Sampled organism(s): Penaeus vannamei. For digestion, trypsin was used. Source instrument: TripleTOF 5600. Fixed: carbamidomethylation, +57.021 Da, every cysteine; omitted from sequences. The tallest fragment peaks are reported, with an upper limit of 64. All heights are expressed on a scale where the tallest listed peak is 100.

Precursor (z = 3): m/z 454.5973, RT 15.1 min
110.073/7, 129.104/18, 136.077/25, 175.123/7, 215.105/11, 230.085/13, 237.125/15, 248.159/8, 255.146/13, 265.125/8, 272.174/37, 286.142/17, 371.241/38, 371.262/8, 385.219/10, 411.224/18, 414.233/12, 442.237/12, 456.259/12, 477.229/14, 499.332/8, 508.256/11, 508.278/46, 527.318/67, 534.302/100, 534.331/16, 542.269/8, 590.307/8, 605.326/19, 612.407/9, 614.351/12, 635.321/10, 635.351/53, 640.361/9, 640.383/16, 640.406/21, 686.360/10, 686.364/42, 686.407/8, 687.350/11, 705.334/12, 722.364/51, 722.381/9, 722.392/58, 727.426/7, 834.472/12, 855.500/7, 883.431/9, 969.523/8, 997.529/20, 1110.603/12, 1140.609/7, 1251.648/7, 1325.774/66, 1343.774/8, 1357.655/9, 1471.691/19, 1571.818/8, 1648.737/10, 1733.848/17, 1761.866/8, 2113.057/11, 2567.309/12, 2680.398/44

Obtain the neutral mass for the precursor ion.
Evaluating 3 × (m/z − 1.00728) gives 1360.770 Da.

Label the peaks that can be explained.
272.174 is y2, 371.241 is y3, 534.302 is y4, 635.351 is y5, 722.381 is y6, 527.318 is b5, 640.406 is b6, 727.426 is b7, 255.146 is y2-NH3, 612.407 is a6, 286.142 is int DVA, 414.233 is int KDVA, 136.077 is imm Y

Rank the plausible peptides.
IKDVAISTYVPR - almost certain, 99%